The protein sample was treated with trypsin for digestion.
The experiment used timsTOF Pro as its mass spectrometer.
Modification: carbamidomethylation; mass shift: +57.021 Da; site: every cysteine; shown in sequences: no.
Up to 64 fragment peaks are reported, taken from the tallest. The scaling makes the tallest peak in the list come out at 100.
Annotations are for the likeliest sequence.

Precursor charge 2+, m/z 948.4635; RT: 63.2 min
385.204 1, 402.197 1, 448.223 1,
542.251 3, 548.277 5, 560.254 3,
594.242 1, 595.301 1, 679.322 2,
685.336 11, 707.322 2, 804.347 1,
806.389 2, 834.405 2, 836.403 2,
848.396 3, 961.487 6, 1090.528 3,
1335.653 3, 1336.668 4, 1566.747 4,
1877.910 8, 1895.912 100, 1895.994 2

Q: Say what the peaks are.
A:
548.277,y(5)
685.336,y(6) +H
848.396,y(7) +Y
961.487,y(8) +L
1090.528,y(9) +E
595.301,y(10)++ +V
1336.668,y(11) +F
1566.747,y(13) +TE
834.405,y(14)++ +T
560.254,b(5)
707.322,b(6) +F
806.389,b(7) +V
542.251,b(5)-H2O
1895.912,prec

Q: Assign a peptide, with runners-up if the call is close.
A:
1. LDTTEFVELYHTSGQR (prob. 0.99)

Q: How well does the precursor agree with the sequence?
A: +3.3 ppm, based on a calculated m/z of 948.4603.

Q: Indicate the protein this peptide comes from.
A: Si:ch211-183d21.1 (si:ch211-183d21.1, A0A8C7NQC9, Oncorhynchus mykiss), residues 43 to 58 (other genes whose proteins hold it: 3).

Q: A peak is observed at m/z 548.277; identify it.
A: m/z: 548.277 | Ion: y(5) | Description: the last 5 residues (TSGQR), charge 1+

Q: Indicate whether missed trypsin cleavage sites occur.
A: Zero.